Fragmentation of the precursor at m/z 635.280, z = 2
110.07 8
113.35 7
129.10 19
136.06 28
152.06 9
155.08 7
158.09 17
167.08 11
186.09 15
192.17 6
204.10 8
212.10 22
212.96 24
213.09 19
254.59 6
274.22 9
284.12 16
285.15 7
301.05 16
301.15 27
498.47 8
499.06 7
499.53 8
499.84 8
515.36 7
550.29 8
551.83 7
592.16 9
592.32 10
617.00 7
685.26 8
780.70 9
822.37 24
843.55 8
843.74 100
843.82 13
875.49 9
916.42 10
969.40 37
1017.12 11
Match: NAVAHVDDM[Oxidation]PNA
P(correct): 99%
Mods: oxidation on M9
Backbone bonds with an ion: 6 of 11
Order not fixed by the main ion series: N1-A2, A4-V6, N11-A12
Interpreted peaks:
| m/z | ion |
|---|---|
| 110.07 | H immonium |
| 158.09 | a2 |
| 186.09 | b2 |
| 204.10 | y2 |
| 284.12 | y3-NH3 |
| 285.15 | b3 |
| 301.15 | y3 |
| 592.32 | b6 |
| 822.37 | b8 |
| 969.40 | b9 |

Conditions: The sample under study is from Homo sapiens. Sample details: material: wound fluid; method: Q Exactive HF-X, label free, data-dependent acquisition. Take into account that no protease digestion was applied to these peptides.